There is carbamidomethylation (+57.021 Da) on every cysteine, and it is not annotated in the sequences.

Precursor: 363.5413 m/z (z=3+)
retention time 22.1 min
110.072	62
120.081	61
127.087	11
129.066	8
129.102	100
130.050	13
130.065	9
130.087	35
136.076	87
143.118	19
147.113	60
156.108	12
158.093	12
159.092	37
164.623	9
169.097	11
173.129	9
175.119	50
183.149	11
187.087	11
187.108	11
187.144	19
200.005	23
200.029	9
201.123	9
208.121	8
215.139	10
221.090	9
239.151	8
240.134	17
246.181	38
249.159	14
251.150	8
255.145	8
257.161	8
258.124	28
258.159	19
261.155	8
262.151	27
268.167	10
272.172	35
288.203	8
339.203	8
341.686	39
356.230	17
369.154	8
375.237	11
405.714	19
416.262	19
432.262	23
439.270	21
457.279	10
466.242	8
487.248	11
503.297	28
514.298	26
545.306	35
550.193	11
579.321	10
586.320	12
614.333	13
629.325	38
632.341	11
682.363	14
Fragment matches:
y1: 147.11
y2: 246.18
y3: 432.26
y4: 503.30
y5: 632.34
b2: 257.16
b3: 356.23
b4: 457.28
b5: 586.32
y1-H2O: 129.10
y1-NH3: 130.09
y3-NH3^2: 208.12
y5-H2O: 614.33
b2-H2O: 239.15
b2-NH3: 240.13
b2-H2O^2: 120.08
b3-NH3: 339.20
b4-H2O: 439.27
imm. W: 159.09
ID: KQVTEAWVK (confidence 99%)
Modifications: none | Molecular formula: C50H81N13O14 | Calculated mass: 1087.6026 Da | Share of listed intensity explained: 38% | Cleavages seen: 7 of 8 | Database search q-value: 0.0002 | Species: Tenebrio molitor

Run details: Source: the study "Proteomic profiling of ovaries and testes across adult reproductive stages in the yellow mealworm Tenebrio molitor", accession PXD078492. The sample analysed here came from Tenebrio molitor. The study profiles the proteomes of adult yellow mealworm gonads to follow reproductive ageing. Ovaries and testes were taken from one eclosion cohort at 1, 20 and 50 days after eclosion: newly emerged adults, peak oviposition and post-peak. Sample conditions: material: ovary; time: 1 days post-eclosion. Digestion enzyme: trypsin. Run on Q Exactive HF, fragmented with HCD.